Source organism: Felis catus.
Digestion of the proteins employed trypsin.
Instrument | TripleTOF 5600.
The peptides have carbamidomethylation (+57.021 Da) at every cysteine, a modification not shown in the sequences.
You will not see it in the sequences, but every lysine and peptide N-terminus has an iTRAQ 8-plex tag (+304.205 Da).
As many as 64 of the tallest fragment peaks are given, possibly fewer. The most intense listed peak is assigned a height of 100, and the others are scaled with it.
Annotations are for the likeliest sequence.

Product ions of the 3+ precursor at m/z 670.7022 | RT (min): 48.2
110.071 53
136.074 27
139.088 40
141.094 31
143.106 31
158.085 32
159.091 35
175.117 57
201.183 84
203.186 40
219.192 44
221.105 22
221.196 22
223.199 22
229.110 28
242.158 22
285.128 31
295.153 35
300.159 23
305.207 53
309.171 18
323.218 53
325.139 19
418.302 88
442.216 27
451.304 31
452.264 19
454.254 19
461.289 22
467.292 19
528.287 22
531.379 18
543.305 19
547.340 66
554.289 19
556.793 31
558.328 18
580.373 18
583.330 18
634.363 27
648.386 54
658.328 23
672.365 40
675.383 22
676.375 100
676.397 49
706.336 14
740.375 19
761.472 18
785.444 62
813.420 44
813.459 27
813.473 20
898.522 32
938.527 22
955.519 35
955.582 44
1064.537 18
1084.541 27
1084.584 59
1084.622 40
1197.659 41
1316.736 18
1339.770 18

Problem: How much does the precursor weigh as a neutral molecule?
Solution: The neutral mass is 2009.085 Da, from (m/z − 1.00728) × 3.

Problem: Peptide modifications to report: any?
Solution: No, there is none to report.

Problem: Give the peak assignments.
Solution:
- 175.117: y1 +R
- 672.365: y5
- 785.444: y6 +I
- 898.522: y7 +I
- 1084.584: y9 +EG
- 1197.659: y10 +L
- 418.302: b1 +L
- 547.340: b2 +E
- 676.375: b3 +E
- 528.287: b6^2 +HLE
- 556.793: b7^2 +G
- 295.153: y2-NH3
- 442.216: y3-NH3
- 938.527: y8-NH3
- 1316.736: y11-H2O
- 648.386: a3
- 110.071: imm. H

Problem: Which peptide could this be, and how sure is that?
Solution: LEEHLEGIINVFHR - 0.99

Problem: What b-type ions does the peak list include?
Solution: b1, b2, b3, b6 and b7.

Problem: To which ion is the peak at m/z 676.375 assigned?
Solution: mz=676.375; ion=b3; description=the first 3 residues (LEE), charge 1+

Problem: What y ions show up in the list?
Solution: y1, y5, y6, y7, y9 and y10.